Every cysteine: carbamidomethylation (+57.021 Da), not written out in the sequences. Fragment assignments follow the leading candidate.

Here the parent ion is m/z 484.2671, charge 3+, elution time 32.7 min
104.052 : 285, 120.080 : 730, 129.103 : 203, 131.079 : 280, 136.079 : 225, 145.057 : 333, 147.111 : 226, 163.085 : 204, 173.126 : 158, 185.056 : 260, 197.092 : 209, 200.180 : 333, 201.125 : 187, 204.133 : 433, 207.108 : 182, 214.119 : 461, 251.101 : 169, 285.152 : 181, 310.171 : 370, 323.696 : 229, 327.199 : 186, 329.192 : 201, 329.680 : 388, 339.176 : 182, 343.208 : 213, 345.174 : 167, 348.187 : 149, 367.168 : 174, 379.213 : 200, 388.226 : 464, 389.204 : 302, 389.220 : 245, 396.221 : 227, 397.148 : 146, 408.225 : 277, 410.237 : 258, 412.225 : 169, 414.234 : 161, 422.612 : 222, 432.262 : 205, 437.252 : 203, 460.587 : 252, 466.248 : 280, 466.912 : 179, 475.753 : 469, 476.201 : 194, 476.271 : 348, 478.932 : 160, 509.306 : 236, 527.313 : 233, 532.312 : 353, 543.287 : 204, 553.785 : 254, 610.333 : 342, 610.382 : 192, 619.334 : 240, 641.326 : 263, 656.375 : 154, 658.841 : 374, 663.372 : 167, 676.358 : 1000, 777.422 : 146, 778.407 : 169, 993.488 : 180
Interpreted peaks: 147.111 -> y1 +K; 204.133 -> y2 +G; 619.334 -> y6; 310.171 -> y6^2; 676.358 -> y7 +G; 389.204 -> y8^2 +T; 214.119 -> b2 +VN; 327.199 -> b3 +L; 527.313 -> b5 +LS; 129.103 -> y1-18; 414.234 -> y4-17; 329.680 -> y7-18^2; 993.488 -> y10-18; 553.785 -> y11-18^2; 610.333 -> y12-18^2; 197.092 -> b2-17; 509.306 -> b5-18; 656.375 -> b6-18; 285.152 -> internal-QVG; 348.187 -> internal-LSF; 120.080 -> Imm-F
Best candidate: VNLLSFTGSTQVGK - very strong, 99%
Monoisotopic mass: 1449.7827 Da | Precursor error: -2.3 ppm | Intensity explained: 40% | Bond coverage: 8 of 13 | Source protein: Alpha-aminoadipic semialdehyde dehydrogenase (ALDH7A1, P49419) | Location: 267-280 | Taxon: Homo sapiens

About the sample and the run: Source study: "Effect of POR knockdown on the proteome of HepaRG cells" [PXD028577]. Sample organism: Homo sapiens. Recorded for this sample: strain: HepaRG; material: differentiated HepaRG cells. Enzyme: trypsin. Data acquired on 6550 iFunnel Q-TOF LC/MS.